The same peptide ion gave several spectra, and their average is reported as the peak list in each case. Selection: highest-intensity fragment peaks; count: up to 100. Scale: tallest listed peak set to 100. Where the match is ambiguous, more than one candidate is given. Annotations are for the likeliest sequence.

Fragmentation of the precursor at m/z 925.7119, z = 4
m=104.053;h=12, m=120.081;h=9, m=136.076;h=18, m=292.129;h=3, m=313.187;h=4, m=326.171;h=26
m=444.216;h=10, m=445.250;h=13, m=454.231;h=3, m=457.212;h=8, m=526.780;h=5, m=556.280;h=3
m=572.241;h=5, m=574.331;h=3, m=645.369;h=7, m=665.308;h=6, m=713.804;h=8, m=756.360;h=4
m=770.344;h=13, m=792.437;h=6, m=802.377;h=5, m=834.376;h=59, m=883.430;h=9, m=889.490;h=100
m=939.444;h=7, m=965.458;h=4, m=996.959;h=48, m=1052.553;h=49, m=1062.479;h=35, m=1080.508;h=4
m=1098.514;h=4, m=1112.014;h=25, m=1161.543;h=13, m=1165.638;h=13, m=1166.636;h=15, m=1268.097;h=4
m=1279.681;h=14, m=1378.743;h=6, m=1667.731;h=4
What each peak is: 574.33 -> y5, 645.37 -> y6, 792.44 -> y7, 889.49 -> y8, 445.25 -> y8^2+, 1052.55 -> y9, 526.78 -> y9^2+, 1165.64 -> y10, 1279.68 -> y11, 1378.74 -> y12, 457.21 -> b4, 572.24 -> b5, 756.36 -> b7, 713.80 -> b12^2+, 770.34 -> b13^2+, 1667.73 -> b14, 834.38 -> b14^2+, 939.44 -> b16^2+, 996.96 -> b17^2+, 1062.48 -> b18^2+, 1112.01 -> b19^2+, 1161.54 -> b20^2+, 1268.10 -> b22^2+, 883.43 -> b23^3+, 313.19 -> VVN internal, 326.17 -> PID internal, 454.23 -> QPID internal, 556.28 -> PIDMV internal, 104.05 -> Imm-M, 120.08 -> Imm-F, 136.08 -> Imm-Y, 1166.64 -> y10 isotope
Peptide call: RGQDDAIM[Oxidation]EEHQIQPIDMVVVNLYPFAQTVAR, almost certain
Mods: oxidation on M8
Chemical formula: C161H255N45O51S2
Backbone bonds with an ion: 18 of 31
From protein: Bifunctional purine biosynthesis protein PurH (purH, P15639)
Location: 83-114
Species: Escherichia coli

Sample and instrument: Sample organism: Escherichia coli. Fragment ions were generated by HCD.